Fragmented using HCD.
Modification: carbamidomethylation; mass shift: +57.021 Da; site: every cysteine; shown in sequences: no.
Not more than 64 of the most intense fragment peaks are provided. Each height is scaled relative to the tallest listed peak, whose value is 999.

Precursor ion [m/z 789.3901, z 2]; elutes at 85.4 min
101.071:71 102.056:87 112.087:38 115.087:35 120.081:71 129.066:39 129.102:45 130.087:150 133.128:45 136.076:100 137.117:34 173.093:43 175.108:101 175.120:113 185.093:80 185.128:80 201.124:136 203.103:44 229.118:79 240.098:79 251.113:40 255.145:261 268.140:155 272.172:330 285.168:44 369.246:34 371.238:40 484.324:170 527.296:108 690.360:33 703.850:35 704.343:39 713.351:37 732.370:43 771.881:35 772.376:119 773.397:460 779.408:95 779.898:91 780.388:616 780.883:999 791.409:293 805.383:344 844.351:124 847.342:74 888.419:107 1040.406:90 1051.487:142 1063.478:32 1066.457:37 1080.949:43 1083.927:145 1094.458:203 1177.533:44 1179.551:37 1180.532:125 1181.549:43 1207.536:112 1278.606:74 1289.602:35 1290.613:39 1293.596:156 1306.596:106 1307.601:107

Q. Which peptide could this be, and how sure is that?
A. QRIEYDCELVPR, probability 99%

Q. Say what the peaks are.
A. 780.883 = p-NH3^2 | 780.388 = p-H2O^2 | 773.397 = y6 | 805.383 = b6 | 272.172 = y2 | 255.145 = y2-NH3 | 1094.458 = b8 | 484.324 = y4 | 1293.596 = y10 | 268.140 = b2-NH3 | 1051.487 = y8 | 1180.532 = y9 | 175.120 = y1 | 1207.536 = b9 | 527.296 = b4 | 888.419 = y7 | 1307.601 = b10 M+1 | 1306.596 = b10 | 136.076 = imm(Y) | 102.056 = imm(E) | 1278.606 = a10 | 101.071 = a1 | 285.168 = b2 | 371.238 = y3 | 1290.613 = b10-NH3 M+1 | 112.087 = imm(R-NH3) | 1066.457 = a8 | 1179.551 = a9 | 1289.602 = b10-NH3 | 690.360 = b5

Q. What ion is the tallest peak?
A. You are looking at p-NH3^2 at m/z 780.883, which corresponds to the whole peptide after loss of ammonia.